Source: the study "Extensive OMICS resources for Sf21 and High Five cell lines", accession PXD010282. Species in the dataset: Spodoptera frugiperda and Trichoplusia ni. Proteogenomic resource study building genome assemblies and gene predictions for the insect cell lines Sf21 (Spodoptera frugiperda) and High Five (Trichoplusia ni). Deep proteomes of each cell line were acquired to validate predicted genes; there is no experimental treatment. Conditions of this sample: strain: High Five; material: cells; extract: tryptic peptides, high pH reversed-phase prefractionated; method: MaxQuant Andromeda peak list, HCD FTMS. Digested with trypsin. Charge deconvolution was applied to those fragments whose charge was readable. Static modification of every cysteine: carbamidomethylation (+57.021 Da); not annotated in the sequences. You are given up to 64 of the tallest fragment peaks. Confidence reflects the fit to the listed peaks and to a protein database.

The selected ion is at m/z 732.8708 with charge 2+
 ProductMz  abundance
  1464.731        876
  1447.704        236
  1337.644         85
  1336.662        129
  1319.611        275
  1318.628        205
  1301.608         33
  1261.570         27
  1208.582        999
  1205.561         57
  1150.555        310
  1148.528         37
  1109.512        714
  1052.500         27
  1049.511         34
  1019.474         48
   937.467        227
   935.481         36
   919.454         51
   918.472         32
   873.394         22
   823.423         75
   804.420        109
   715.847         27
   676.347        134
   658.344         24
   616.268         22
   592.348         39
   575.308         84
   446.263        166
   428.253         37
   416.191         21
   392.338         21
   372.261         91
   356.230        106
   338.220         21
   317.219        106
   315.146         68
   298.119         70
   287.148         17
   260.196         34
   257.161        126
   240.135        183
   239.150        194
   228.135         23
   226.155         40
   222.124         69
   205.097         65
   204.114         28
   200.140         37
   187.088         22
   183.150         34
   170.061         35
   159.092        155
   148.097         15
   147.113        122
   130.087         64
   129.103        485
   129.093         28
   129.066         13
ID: KQVGDNFTEEGLK, 99%
Elemental formula: C63H101N17O23 | Calculated mass: 1463.7256 Da | Mass error: +1.0 ppm | Share of listed intensity explained: 76% | Bond coverage: 12 of 12 | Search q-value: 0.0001 | Measured neutral mass: 1463.727 Da | Residues whose order the peaks leave open: none
Interpreted peaks:
- y1-H2O, 129.103
- y1-NH3, 130.087
- y1, 147.113
- int. QV-CO, 200.140
- int. QV, 228.135
- b2-H2O, 239.150
- b2-NH3, 240.135
- b2, 257.161
- y2, 260.196
- y3, 317.219
- b3-H2O, 338.220
- b3, 356.230
- y4-H2O, 428.253
- y4, 446.263
- y5, 575.308
- y6-H2O, 658.344
- y6, 676.347
- y7, 823.423
- y8-H2O, 919.454
- y8, 937.467
- b9, 1019.474
- y9, 1052.500
- y10, 1109.512
- b10, 1148.528
- b11, 1205.561
- y11, 1208.582
- b12-NH3, 1301.608
- b12, 1318.628
- y12-NH3, 1319.611
- y12, 1336.662
- prec, 1464.731